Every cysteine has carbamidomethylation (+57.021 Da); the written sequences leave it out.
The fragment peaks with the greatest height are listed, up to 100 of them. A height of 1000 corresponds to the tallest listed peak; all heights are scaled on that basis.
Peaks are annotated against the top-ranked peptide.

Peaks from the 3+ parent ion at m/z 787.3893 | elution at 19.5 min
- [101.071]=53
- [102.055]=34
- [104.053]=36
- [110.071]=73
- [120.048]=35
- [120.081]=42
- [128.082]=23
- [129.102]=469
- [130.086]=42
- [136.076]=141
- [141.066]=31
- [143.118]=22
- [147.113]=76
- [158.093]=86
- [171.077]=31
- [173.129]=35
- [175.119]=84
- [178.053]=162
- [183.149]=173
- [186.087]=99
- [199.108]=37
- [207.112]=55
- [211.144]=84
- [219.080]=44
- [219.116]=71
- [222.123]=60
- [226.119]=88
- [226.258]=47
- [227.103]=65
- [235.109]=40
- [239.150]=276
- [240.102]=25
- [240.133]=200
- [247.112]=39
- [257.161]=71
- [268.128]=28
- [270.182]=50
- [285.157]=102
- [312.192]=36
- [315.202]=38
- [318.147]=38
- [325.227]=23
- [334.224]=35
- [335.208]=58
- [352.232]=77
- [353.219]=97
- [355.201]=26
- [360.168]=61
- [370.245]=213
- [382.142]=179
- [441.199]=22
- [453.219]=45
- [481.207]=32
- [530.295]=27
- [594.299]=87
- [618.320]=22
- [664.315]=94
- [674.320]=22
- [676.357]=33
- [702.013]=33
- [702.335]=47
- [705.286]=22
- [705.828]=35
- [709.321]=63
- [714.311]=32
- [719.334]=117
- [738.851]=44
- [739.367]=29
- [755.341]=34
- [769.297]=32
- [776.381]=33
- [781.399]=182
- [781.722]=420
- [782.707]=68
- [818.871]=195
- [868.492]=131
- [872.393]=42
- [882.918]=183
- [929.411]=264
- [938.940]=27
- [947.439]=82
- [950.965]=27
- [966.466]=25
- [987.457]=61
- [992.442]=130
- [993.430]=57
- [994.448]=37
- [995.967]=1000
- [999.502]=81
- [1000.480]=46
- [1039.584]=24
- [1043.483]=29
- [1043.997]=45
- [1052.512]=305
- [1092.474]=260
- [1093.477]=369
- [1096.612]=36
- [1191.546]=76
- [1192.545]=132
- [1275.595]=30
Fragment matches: 175.119 is y1 +R | 719.334 is y6 | 360.168 is y6^2+ | 992.442 is y8 +SW | 705.828 is y11^2+ +RFD | 818.871 is y13^2+ +PE | 882.918 is y14^2+ +K | 947.439 is y15^2+ +E | 995.967 is y16^2+ +P | 664.315 is y16^3+ | 1052.512 is y17^2+ +L | 702.013 is y17^3+ | 257.161 is b2 +QK | 370.245 is b3 +L | 999.502 is b16^2+ | 158.093 is y1-NH3 | 987.457 is y16-NH3^2+ | 1043.997 is y17-NH3^2+ | 239.150 is b2-H2O | 240.133 is b2-NH3 | 120.081 is b2-H2O^2+ | 352.232 is b3-H2O | 353.219 is b3-NH3 | 676.357 is b11-NH3^2+ | 101.071 is a1 | 781.722 is prec-NH3^3+ | 183.149 is int LP-CO | 199.108 is int PE-CO | 211.144 is int LP | 227.103 is int PE | 102.055 is immonium E | 104.053 is immonium M
Proposed peptide: QKLPEKPERFDSWPCVMGR
Confidence: confident
PTMs: only the fixed ones
Theoretical neutral mass: 2359.1565 Da
Precursor mass error: -4.4 ppm
Intensity explained: 49%
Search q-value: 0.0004
Further peaks fit a co-eluting peptide: YAM[Oxidation]VYGYNAAYDR [z=2] - 235.109 is b2 | 382.142 is b3 | 709.321 is y6 | 872.393 is y7 | 929.411 is y8 | 1092.474 is y9 | 1191.546 is y10

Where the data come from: Enzyme used for proteolysis: trypsin. What were the spectra measured on? Orbitrap Exploris 480.